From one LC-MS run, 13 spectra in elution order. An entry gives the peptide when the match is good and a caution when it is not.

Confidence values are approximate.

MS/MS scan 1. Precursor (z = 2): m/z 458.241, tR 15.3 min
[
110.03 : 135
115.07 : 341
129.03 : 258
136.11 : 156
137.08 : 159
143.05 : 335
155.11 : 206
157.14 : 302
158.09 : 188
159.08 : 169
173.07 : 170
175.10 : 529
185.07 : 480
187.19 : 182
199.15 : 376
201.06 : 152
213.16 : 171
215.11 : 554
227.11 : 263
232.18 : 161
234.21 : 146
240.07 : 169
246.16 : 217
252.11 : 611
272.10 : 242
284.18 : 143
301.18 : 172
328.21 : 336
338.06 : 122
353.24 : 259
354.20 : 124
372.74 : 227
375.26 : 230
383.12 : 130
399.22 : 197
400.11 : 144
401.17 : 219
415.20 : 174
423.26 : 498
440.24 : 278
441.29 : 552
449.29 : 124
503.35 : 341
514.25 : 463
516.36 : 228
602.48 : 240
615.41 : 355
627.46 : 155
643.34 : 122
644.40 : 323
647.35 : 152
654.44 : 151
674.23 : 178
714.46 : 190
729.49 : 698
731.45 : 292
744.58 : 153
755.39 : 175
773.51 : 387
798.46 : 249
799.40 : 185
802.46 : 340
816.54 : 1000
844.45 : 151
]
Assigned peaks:
185.07  y1 +R[+10.0083]
272.10  y2 +S
401.17  y3 +E
514.25  y4 +L
615.41  y5 +T
729.49  y6 +N
816.54  y7 +S
187.19  b2 +VS
301.18  b3 +N
644.40  b6 +TLE
731.45  b7 +S
798.46  y7-18
284.18  b3-17
627.46  b6-17
714.46  b7-17
449.29  precursor-18^2+
Putative IDs:
- VSNTLESR[+10.0083] | high
Calculated monoisotopic mass: 914.4697 Da
Bond coverage: 7 of 7

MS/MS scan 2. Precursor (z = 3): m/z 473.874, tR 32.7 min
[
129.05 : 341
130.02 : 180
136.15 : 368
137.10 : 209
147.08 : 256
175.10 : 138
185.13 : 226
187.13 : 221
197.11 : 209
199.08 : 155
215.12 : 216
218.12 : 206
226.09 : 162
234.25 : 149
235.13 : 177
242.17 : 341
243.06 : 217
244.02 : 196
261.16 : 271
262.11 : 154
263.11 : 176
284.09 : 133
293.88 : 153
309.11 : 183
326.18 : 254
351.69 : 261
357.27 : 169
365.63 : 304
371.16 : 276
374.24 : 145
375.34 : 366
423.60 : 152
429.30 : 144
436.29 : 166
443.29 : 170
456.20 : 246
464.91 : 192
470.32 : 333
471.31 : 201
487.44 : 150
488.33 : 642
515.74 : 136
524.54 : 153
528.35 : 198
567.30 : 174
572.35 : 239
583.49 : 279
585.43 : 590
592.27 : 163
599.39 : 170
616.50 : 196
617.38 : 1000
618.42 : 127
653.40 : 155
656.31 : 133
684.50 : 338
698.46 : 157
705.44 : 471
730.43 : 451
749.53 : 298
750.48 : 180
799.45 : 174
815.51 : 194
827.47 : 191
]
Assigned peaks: none
Putative IDs: none found

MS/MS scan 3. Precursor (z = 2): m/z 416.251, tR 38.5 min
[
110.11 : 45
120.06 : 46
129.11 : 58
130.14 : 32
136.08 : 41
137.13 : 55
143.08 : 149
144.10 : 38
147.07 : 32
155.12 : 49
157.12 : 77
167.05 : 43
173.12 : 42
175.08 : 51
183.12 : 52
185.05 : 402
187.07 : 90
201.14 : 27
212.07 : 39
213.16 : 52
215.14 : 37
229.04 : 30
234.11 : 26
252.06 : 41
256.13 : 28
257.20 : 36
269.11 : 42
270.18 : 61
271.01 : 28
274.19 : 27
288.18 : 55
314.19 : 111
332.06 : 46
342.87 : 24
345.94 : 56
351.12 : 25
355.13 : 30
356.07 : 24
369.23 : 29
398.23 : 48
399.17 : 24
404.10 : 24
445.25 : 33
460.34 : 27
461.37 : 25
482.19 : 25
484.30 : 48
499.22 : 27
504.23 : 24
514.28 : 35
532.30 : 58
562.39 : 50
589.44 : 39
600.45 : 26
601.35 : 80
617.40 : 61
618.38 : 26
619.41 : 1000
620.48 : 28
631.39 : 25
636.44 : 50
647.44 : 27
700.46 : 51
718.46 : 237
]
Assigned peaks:
185.05  y1 +R[+10.0083]
332.06  y2 +F
445.25  y3 +I
532.30  y4 +S
619.41  y5 +S
718.46  y6 +V
213.16  b2 +IV
647.44  b6
314.19  y2-18
514.28  y4-18
601.35  y5-18
369.23  b4-18
120.06  imm F
620.48  y5 13C
Putative IDs:
- IVSSIFR[+10.0083] | high
Calculated monoisotopic mass: 830.4890 Da
Bond coverage: 6 of 6

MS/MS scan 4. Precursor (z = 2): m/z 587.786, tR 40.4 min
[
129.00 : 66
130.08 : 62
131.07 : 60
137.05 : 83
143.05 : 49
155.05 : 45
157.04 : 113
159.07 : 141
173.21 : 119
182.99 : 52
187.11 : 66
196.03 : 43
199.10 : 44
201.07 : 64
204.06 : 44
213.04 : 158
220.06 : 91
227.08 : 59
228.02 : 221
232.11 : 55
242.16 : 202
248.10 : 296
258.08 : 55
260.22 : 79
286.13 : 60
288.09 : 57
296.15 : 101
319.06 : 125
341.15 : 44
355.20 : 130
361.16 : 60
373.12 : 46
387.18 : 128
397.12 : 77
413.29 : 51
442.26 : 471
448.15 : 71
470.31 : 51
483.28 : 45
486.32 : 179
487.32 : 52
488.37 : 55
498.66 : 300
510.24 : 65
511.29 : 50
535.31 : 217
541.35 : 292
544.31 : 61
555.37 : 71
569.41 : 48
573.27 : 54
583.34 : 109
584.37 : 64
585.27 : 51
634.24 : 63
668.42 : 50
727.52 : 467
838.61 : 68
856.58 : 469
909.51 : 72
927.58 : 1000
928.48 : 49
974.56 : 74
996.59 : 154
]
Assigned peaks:
155.05  y1 +K[+8.0142]
242.16  y2 +S
355.20  y3 +L
442.26  y4 +S
541.35  y5 +V
727.52  y6 +W
856.58  y7 +E
927.58  y8 +A
544.31  y9^2+ +C[+57.0215]
248.10  b2 +SC[+57.0215]
319.06  b3 +A
448.15  b4 +E
634.24  b5 +W
137.05  y1-18
838.61  y7-18
909.51  y8-18
535.31  y9-18^2+
220.06  a2
159.07  imm W
928.48  y8 13C
Putative IDs:
- SC[+57.0215]AEWVSLSK[+8.0142] | high
Calculated monoisotopic mass: 1173.5580 Da
Bond coverage: 9 of 9

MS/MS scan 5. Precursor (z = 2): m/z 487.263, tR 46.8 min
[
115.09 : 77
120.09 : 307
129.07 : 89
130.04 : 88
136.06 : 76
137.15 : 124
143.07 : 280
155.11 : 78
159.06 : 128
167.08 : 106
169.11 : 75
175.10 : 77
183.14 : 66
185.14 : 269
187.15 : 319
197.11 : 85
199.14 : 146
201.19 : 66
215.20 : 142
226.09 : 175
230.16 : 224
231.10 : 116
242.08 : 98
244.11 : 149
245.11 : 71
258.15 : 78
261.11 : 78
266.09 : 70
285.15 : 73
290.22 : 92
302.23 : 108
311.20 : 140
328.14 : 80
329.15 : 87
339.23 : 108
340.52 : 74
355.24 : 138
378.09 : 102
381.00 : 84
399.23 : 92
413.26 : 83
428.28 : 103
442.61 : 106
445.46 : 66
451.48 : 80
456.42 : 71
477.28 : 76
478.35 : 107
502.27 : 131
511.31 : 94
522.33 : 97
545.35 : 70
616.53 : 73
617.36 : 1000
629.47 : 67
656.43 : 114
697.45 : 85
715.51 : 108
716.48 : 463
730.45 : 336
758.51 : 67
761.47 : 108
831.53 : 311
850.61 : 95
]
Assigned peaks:
185.14  y1 +R[+10.0083]
242.08  y2 +G
355.24  y3 +L
617.36  y5 +MM
730.45  y6 +L
831.53  y7 +T
143.07  b2 +AA
244.11  b3 +T
167.08  y1-18
226.09  b3-18
339.23  b4-18
115.09  a2
478.35  precursor-18^2+
Putative IDs:
- AATLMMLGR[+10.0083] | high
Calculated monoisotopic mass: 972.5124 Da
Bond coverage: 6 of 8

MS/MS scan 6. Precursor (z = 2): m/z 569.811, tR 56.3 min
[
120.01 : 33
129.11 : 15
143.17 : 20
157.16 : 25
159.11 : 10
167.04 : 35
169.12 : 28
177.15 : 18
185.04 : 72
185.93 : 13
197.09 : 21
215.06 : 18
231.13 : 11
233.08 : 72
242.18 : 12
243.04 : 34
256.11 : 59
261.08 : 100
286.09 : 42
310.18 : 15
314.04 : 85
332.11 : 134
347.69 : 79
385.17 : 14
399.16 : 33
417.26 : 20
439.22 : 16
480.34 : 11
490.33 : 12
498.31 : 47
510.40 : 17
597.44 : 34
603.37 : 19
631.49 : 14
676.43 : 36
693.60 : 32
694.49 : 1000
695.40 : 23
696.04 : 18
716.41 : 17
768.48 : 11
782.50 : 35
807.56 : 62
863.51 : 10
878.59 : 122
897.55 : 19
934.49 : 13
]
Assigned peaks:
185.04  y1 +R[+10.0083]
256.11  y2 +A
498.31  y4 +LE
597.44  y5 +V
694.49  y6 +P
347.69  y6^2+
807.56  y7 +I
878.59  y8 +A
261.08  b2 +EM
332.11  b3 +A
167.04  y1-18
676.43  y6-18
243.04  b2-18
314.04  b3-18
233.08  a2
695.40  y6 13C
Putative IDs:
- EMAIPVLEAR[+10.0083] | high
Calculated monoisotopic mass: 1137.6091 Da
Bond coverage: 7 of 9

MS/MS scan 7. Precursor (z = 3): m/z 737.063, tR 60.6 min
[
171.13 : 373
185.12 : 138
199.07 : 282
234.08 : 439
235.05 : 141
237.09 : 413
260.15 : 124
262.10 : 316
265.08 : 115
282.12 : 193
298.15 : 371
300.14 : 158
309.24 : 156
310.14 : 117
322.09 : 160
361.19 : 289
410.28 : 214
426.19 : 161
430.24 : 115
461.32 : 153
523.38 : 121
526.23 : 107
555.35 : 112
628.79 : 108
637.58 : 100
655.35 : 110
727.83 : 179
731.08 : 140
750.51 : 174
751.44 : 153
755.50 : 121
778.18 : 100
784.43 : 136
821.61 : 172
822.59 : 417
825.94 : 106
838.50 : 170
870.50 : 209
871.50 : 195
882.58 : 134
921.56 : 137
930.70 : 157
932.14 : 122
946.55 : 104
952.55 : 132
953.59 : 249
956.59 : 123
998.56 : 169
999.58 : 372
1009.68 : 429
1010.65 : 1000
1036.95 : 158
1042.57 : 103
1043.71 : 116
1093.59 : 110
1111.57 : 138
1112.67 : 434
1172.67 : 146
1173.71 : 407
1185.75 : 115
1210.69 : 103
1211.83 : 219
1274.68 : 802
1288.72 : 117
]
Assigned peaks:
185.12  y1 +R[+10.0083]
298.15  y2 +L
526.23  y4 +ID
655.35  y5 +E
784.43  y6 +E
921.56  y7 +H
461.32  y7^2+
825.94  y14^2+
882.58  y15^2+ +L
932.14  y16^2+ +V
1036.95  y18^2+ +PL
234.08  b2 +K[+8.0142]P
1288.72  b12
778.18  b14^2+ +HE
956.59  b17^2+ +EID
731.08  precursor-18^3+
Putative IDs:
- K[+8.0142]PLVLC[+57.0215]GDLNVAHEEIDLR[+10.0083] | high
Calculated monoisotopic mass: 2208.1692 Da
Bond coverage: 11 of 18

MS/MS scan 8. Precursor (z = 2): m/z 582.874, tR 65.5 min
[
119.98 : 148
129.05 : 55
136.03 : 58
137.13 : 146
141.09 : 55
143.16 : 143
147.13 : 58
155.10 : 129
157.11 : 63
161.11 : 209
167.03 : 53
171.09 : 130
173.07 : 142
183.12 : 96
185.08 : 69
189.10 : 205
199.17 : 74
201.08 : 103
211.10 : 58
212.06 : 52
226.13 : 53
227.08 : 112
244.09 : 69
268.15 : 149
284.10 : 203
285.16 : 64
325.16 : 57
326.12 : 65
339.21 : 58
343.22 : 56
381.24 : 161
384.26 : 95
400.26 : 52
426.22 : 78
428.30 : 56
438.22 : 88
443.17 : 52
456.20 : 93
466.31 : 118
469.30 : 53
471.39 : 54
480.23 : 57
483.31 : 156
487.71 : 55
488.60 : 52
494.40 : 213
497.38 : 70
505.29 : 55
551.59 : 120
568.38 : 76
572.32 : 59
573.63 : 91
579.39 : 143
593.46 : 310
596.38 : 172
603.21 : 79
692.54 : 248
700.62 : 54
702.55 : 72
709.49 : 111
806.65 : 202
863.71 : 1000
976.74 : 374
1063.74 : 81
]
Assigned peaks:
155.10  y1 +K[+8.0142]
268.15  y2 +L
381.24  y3 +L
494.40  y4 +L
593.46  y5 +V
692.54  y6 +V
806.65  y7 +N
863.71  y8 +G
976.74  y9 +L
1063.74  y10 +S
189.10  b2 +TS
572.32  b6
137.13  y1-18
171.09  b2-18
284.10  b3-18
456.20  b5-17
161.11  a2
Putative IDs:
- TSLGNVVLLLK[+8.0142] | high
Calculated monoisotopic mass: 1163.7369 Da
Bond coverage: 10 of 10

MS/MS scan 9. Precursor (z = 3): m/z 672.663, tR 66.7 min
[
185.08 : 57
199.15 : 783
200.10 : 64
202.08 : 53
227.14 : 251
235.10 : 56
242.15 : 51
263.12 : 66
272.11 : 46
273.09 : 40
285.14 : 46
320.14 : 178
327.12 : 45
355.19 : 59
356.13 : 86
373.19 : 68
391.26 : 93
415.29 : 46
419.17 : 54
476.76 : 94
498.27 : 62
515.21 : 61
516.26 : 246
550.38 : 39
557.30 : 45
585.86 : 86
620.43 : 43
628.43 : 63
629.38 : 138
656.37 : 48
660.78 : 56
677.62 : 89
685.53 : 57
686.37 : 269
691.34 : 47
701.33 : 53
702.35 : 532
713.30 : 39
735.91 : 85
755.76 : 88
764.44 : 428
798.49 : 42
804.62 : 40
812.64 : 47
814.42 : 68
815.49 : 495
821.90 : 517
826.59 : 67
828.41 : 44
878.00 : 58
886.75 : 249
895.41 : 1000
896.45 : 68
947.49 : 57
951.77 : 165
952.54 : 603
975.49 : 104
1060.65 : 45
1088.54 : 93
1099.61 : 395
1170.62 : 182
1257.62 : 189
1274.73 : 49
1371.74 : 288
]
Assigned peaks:
185.08  y1 +R[+10.0083]
242.15  y2 +G
356.13  y3 +N
516.26  y4 +C[+57.0215]
702.35  y5 +W
815.49  y6 +L
952.54  y7 +H
476.76  y7^2+
1099.61  y8 +F
550.38  y8^2+
1170.62  y9 +A
585.86  y9^2+
391.26  y9^3+
1257.62  y10 +S
629.38  y10^2+
1371.74  y11 +N
686.37  y11^2+
735.91  y12^2+ +V
764.44  y13^2+ +G
821.90  y14^2+ +D
895.41  y15^2+ +F
951.77  y16^2+ +I
227.14  b2 +II
498.27  y4-18
798.49  y6-17
620.43  y10-18^2+
677.62  y11-18^2+
886.75  y15-18^2+
199.15  a2
Putative IDs:
- IIFDGVNSAFHLWC[+57.0215]NGR[+10.0083] | high
Calculated monoisotopic mass: 2014.9711 Da
Bond coverage: 16 of 16

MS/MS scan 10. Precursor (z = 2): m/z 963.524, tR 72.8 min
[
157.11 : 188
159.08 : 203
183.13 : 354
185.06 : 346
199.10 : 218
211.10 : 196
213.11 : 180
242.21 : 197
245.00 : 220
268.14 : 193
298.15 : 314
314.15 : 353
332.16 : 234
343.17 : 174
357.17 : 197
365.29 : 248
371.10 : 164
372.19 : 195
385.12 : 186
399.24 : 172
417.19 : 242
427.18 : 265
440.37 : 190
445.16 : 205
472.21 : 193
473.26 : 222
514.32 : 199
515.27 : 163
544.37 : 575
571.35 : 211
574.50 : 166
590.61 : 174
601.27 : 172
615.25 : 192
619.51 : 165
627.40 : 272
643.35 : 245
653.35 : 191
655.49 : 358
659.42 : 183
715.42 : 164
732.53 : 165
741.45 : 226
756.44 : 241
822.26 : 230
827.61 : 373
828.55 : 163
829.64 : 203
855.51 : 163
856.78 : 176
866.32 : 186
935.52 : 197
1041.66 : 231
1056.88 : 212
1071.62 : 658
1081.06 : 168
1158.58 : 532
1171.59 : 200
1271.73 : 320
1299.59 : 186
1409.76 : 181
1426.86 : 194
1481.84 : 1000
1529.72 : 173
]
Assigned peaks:
185.06  y1 +R[+10.0083]
544.37  y4 +VPY
659.42  y5 +D
1071.62  y9
1158.58  y10 +S
1271.73  y11 +L
1481.84  y13 +PI
741.45  y13^2+
332.16  b3 +FPS
655.49  b6 +LPI
855.51  b8 +LS
314.15  b3-18
417.19  a4
514.32  a5
627.40  a6
427.18  b4-18 or y3-18
445.16  y3 or b4
Putative IDs:
- FPSLPILSPALMDVPYR[+10.0083] | high
Calculated monoisotopic mass: 1925.0360 Da
Bond coverage: 8 of 16

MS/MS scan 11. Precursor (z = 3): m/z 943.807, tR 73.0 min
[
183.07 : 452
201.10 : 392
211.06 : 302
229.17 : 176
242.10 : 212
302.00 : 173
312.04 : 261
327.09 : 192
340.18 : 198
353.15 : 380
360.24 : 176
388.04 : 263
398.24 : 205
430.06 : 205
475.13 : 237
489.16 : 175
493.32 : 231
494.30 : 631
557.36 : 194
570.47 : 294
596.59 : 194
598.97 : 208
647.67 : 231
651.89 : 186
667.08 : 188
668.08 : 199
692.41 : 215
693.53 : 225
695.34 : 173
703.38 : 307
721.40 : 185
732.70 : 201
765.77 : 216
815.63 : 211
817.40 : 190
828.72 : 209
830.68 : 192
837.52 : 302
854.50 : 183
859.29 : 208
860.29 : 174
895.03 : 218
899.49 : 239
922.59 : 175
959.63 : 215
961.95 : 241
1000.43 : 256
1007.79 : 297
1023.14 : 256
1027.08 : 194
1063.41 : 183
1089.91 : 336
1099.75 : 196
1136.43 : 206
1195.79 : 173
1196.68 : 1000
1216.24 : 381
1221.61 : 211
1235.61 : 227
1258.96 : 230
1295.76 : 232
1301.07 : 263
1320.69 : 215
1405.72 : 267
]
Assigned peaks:
494.30  y4
837.52  y7 +DVE
1000.43  y8 +Y
1099.75  y9 +V
1196.68  y10 +P
598.97  y10^2+
1295.76  y11 +V
1216.24  y20^2+
1301.07  y22^2+ +GI
229.17  b2 +EV
211.06  b2-18
201.10  a2
817.40  b14^2+ or y14^2+
Putative IDs:
- EVGIEFMDLYSHLVPVYDVEPLEK[+8.0142] | fairly high
Calculated monoisotopic mass: 2828.4074 Da
Bond coverage: 8 of 23

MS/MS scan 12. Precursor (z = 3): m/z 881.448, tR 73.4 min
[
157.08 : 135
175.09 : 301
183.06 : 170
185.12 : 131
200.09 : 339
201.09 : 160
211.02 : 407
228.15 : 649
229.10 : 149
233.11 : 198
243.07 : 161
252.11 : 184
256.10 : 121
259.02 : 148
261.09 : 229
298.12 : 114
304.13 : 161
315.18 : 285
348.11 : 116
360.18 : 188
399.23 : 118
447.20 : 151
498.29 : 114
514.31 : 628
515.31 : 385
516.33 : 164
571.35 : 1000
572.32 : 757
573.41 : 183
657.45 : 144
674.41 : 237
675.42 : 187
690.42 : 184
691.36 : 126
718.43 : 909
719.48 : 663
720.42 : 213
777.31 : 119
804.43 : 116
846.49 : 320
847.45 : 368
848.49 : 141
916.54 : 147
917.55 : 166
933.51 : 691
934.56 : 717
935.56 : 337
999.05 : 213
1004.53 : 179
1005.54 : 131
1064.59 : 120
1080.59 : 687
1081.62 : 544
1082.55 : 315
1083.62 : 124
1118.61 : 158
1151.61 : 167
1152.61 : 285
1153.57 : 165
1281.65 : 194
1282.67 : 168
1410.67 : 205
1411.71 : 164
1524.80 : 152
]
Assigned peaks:
252.11  y2 +PK[+8.0142]
399.23  y3 +F
200.09  y3^2+
933.51  y7
999.05  y17^2+
1080.59  y18^2+ +Y
185.12  b2 +AI
256.10  b3 +A
846.49  b16-18^2+
157.08  a2
228.15  a3
Putative IDs:
- AIANLYGPLMALNHMVQQDYFPK[+8.0142] | medium

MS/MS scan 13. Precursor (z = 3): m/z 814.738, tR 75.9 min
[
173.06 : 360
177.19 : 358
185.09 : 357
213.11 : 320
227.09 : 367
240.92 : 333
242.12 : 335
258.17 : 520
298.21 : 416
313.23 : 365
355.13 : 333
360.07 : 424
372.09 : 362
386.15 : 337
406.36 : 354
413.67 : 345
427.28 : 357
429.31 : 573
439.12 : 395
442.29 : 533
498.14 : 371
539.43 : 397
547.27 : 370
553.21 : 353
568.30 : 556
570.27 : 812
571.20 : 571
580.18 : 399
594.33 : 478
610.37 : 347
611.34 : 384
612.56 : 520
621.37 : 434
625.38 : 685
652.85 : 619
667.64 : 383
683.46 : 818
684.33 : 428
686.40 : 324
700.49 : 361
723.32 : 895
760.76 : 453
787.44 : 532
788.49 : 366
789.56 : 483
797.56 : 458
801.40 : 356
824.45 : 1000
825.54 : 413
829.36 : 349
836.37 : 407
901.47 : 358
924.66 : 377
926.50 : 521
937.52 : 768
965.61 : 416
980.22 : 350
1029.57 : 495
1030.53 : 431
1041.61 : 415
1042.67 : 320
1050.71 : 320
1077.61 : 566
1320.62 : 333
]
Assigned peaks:
439.12  y3 +YEK
568.30  y4 +E
625.38  y5 +G
824.45  y7 +AQ
937.52  y8 +L
1050.71  y9 +L
683.46  y12^2+ +GEE
594.33  b4
723.32  b5 +E
836.37  b6 +I
1077.61  b8 +QL
177.19  a1
825.54  y7 13C
Putative IDs:
- [+57.0215]-FFLEEIQLGEELLAQGEYEK | medium

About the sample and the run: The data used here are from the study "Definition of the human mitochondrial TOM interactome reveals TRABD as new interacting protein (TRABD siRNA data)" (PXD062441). Derived from Homo sapiens. Cleaved with trypsin. Run on Orbitrap Ascend, fragmented with HCD. Low-resolution MS/MS; allow 0.5 m/z on fragment masses.